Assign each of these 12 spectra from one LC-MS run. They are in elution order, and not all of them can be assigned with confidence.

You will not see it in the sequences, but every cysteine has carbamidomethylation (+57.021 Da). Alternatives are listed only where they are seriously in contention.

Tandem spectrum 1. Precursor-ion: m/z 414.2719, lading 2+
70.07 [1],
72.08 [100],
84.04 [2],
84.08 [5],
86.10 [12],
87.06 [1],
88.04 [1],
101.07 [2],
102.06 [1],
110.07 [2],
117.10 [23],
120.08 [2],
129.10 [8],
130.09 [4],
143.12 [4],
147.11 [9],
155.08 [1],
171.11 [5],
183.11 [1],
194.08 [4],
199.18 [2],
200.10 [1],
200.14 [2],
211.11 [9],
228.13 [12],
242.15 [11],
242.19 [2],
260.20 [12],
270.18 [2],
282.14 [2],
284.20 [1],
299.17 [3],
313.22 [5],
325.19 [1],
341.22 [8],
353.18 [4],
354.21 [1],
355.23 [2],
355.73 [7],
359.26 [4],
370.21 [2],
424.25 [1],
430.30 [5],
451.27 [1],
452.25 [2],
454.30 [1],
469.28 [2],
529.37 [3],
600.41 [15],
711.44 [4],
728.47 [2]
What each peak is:
y1 +K	147.11
y2 +L	260.20
y5 +INL	600.41
y7 +AG	728.47
b2 +VA	171.11
b3 +G	228.13
b4 +I	341.22
y1-H2O	129.10
y1-NH3	130.09
y2-H2O	242.19
y7-NH3	711.44
a2	143.12
a3	200.14
a4	313.22
AGI internal	242.15
INLL internal	454.30
V immonium	72.08
K-NH3 immonium	84.08
L/I immonium	86.10
N immonium	87.06
Assignment: VAGINLLK - strong

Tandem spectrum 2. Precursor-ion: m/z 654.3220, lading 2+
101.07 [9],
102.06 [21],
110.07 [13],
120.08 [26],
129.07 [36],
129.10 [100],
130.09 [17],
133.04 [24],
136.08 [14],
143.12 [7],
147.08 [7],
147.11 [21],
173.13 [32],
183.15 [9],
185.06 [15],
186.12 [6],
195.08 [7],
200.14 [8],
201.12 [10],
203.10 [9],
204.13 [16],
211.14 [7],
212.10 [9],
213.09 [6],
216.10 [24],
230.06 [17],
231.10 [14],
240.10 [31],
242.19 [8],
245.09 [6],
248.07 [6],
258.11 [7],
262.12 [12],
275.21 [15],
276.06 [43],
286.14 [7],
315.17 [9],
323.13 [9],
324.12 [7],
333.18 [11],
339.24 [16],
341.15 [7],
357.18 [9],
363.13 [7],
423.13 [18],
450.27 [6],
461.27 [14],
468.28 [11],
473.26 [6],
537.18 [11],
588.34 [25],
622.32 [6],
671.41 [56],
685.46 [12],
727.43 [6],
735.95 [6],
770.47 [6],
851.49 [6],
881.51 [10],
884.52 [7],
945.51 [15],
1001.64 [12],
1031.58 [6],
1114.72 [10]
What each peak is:
y1 +K	147.11
y6	588.34
y9 +PM[+15.9949]I	945.51
y9++	473.26
b2 +TN	216.10
b3 +M[+15.9949]	363.13
y1-H2O	129.10
y1-NH3	130.09
y2-H2O	242.19
y9-CH4SO	881.51
precursor-CH4SO++	622.32
Assignment: TNM[+15.9949]PM[+15.9949]IPGSSLK - weak

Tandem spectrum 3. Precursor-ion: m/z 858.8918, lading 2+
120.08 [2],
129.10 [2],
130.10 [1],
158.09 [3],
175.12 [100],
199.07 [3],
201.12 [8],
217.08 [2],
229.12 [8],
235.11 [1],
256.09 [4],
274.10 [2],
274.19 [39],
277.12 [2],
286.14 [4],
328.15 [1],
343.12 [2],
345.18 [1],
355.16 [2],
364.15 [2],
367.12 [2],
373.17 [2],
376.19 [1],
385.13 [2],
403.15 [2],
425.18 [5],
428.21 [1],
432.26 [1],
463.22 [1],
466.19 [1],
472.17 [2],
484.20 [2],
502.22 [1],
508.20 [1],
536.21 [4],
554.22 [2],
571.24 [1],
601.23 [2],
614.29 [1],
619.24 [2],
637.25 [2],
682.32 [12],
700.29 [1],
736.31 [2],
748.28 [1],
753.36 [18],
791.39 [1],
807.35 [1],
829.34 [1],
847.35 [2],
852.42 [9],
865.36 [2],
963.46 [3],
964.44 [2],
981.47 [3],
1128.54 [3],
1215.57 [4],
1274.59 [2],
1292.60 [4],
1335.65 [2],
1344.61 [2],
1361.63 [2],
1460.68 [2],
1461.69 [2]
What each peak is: no ion series assigned
Assignment: none found

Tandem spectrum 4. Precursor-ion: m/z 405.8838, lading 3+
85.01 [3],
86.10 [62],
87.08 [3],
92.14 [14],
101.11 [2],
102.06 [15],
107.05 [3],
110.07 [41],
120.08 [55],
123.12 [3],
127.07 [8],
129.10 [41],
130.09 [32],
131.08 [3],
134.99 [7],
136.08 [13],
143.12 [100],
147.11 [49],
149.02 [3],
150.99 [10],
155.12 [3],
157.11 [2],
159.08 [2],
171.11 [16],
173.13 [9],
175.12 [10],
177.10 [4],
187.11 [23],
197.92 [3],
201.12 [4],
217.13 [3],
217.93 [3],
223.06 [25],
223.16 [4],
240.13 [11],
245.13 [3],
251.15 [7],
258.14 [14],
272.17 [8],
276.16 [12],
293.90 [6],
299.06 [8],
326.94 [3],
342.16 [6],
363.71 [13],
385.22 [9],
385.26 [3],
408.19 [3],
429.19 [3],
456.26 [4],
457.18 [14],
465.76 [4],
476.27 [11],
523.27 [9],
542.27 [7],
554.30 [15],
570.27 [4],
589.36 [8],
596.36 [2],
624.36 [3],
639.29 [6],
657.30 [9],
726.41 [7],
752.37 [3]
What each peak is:
y1 +K	147.11
y2 +E	276.16
y4 +SI	476.27
y5 +I	589.36
y6 +H	726.41
y6++	363.71
y8++ +GF	465.76
y9++ +D	523.27
b2 +AV	171.11
y1-H2O	129.10
y1-NH3	130.09
a2	143.12
a3	258.14
IS-CO internal	173.13
IS internal	201.12
HI-CO internal	223.16
HI internal	251.15
GFH internal	342.16
DGFH internal	457.18
L/I immonium	86.10
K immonium	101.11
E immonium	102.06
H immonium	110.07
F immonium	120.08
Assignment: AVDGFHISIEK - strong

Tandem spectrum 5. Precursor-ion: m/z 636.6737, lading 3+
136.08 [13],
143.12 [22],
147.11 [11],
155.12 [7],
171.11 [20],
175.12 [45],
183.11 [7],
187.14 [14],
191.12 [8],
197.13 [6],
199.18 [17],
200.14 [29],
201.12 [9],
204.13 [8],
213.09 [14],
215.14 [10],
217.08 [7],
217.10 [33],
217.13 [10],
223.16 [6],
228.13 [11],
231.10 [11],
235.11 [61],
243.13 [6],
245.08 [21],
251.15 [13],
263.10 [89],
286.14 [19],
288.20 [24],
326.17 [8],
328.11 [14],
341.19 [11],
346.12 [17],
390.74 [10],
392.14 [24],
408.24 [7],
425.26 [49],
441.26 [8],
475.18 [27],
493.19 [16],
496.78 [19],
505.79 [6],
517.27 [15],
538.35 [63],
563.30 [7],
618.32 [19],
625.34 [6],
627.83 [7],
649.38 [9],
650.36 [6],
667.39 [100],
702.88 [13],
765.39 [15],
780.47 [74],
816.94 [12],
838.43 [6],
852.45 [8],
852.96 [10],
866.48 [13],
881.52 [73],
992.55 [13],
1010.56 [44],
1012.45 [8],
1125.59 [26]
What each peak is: no ion series assigned
Assignment: not identified
Seems to contain ions of: FDETIELHIR, 2+, precursor 636.83. Ions: y1 175.12, b2 263.10, y2 288.20, b3 392.14, y3 425.26, b4 493.19, y4 538.35, y5 667.39, y6 780.47, y7 881.52, y8 1010.56, y9 1125.59

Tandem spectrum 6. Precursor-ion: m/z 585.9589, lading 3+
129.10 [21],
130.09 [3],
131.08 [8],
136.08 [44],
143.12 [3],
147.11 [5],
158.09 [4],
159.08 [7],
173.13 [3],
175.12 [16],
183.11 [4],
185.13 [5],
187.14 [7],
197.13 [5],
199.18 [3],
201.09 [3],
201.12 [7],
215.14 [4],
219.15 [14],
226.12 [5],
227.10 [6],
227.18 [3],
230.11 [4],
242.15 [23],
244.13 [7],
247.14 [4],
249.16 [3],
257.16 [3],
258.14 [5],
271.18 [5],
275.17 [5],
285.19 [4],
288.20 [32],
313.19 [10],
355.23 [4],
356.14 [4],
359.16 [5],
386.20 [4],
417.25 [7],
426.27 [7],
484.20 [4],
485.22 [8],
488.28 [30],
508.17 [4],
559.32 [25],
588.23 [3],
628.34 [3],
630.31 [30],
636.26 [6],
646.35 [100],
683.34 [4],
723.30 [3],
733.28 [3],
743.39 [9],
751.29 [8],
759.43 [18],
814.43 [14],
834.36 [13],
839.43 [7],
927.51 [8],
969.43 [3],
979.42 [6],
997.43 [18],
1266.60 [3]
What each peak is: no ion series assigned
Assignment: no peptide assigned

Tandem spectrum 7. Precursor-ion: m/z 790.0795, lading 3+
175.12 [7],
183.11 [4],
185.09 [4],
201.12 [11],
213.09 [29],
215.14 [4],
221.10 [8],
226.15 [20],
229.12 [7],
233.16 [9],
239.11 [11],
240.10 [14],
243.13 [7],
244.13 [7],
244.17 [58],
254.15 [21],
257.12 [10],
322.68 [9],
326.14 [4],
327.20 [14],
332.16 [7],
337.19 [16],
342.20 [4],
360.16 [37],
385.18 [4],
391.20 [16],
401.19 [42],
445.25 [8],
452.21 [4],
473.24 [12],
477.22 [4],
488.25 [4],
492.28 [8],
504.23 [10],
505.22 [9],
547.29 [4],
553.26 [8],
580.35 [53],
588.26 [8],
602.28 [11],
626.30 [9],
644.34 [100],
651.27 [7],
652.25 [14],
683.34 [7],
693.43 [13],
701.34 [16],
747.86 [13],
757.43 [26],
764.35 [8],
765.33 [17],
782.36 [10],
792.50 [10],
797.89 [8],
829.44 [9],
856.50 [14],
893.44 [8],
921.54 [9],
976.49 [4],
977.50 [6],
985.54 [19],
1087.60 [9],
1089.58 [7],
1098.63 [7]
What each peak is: no ion series assigned
Assignment: none found

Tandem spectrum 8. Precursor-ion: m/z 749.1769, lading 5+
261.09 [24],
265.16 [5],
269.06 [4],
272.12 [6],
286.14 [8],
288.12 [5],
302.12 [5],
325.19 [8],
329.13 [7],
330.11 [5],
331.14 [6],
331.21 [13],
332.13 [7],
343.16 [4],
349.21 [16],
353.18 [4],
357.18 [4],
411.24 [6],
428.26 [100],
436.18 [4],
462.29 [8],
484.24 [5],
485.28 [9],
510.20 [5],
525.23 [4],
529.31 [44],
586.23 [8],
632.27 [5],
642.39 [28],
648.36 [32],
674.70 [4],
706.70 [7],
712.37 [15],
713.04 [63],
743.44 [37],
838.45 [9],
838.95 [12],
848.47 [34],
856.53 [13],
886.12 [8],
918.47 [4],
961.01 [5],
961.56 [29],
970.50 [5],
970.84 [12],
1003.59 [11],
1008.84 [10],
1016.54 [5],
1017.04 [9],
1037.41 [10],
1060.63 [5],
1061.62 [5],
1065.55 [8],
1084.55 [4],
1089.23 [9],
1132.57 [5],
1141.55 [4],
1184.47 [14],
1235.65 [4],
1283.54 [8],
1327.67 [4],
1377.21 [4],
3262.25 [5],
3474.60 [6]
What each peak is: no ion series assigned
Assignment: not identified

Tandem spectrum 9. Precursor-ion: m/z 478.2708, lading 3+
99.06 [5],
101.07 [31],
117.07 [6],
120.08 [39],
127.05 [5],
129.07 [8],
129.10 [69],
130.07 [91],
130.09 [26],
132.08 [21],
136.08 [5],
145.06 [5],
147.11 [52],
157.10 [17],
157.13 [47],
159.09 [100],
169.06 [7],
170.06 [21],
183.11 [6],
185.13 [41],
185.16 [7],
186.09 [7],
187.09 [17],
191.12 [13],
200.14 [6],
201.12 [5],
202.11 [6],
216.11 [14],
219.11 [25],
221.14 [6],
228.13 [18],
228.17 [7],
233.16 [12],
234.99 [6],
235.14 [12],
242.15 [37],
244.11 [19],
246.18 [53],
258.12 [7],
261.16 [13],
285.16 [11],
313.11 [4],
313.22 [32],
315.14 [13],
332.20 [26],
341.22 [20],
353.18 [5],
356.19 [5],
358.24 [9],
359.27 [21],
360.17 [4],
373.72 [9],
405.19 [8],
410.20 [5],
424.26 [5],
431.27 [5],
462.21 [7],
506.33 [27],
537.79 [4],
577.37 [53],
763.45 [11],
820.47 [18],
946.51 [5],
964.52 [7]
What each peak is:
y1 +K	147.11
y2 +V	246.18
b2 +LN	228.13
b3 +L	341.22
y1-H2O	129.10
y1-NH3	130.09
y2-H2O	228.17
b7-H2O	820.47
a2	200.14
a3	313.22
NLQ internal	356.19
Q immonium	101.07
Y immonium	136.08
Assignment: LNLQQQLYDAVK - weak

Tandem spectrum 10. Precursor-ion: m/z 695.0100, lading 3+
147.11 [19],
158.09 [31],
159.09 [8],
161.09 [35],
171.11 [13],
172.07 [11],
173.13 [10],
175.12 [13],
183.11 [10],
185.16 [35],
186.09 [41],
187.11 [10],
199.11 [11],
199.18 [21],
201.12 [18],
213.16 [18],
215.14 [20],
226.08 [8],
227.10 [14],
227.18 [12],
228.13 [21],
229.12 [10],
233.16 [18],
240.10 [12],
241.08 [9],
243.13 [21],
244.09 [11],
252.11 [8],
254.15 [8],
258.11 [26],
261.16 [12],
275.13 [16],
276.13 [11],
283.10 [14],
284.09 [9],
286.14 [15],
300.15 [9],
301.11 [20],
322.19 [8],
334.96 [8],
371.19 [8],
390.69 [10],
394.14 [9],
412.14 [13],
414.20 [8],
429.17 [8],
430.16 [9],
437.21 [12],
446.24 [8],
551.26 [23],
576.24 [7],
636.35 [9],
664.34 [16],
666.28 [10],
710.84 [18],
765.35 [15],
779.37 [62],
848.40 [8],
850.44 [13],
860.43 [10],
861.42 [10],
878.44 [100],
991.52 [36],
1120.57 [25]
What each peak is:
y1 +K	147.11
b5	666.28
b6 +I	779.37
b7 +V	878.44
y13-NH3++	765.35
b7-H2O	860.43
b7-NH3	861.42
a7	850.44
Assignment: DRQHEIVEKSDLMPEEK - very weak

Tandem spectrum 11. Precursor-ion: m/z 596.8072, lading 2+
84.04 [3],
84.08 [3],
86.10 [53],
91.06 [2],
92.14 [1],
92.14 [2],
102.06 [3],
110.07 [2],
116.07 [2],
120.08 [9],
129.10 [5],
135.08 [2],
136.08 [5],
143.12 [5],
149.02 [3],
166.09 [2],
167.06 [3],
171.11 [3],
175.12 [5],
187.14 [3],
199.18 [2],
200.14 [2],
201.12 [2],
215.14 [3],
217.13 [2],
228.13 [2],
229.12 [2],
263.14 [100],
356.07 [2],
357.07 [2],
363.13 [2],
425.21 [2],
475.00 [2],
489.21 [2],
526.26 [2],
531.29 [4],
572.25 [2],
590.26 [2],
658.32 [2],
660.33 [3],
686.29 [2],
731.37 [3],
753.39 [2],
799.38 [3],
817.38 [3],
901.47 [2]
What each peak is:
y1 +F	166.09
y2 +P	263.14
b2 +IT	215.14
b7	590.26
b10 +LGG	817.38
b7-CH4SO	526.26
b7-H2O	572.25
b10-CH4SO	753.39
b10-H2O	799.38
a2	187.14
GL-CO internal	143.12
GL internal	171.11
GGL internal	228.13
TGGM[+15.9949] internal	363.13
L/I immonium	86.10
F immonium	120.08
Assignment: ITGGM[+15.9949]GGLGGLPF - moderate

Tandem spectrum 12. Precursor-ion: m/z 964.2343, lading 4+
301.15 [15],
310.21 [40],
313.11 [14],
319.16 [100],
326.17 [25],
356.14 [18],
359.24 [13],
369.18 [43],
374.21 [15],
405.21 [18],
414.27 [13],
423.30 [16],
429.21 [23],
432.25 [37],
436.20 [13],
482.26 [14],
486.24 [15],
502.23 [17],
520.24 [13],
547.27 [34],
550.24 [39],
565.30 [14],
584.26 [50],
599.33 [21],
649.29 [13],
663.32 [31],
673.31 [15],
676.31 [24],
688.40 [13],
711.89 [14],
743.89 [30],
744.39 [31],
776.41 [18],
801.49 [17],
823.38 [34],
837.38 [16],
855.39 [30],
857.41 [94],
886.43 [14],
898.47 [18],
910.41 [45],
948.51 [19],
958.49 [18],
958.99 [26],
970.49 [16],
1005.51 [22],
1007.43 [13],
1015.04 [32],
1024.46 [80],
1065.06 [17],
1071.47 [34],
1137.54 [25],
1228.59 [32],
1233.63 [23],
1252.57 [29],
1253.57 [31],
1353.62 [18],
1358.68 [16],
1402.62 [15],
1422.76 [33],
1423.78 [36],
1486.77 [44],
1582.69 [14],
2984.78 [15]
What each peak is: no ion series assigned
Assignment: not identified

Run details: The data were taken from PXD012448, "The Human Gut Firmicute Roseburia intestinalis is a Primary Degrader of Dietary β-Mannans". The sample was taken from Roseburia intestinalis L1-82. Sample details: strain: L1-82; genome: PRJNA30005; medium: YCFA with 0.5% acetylated galactoglucomannan; time: mid-exponential phase. Digestion: trypsin. Spectra were recorded on Q Exactive using HCD fragmentation.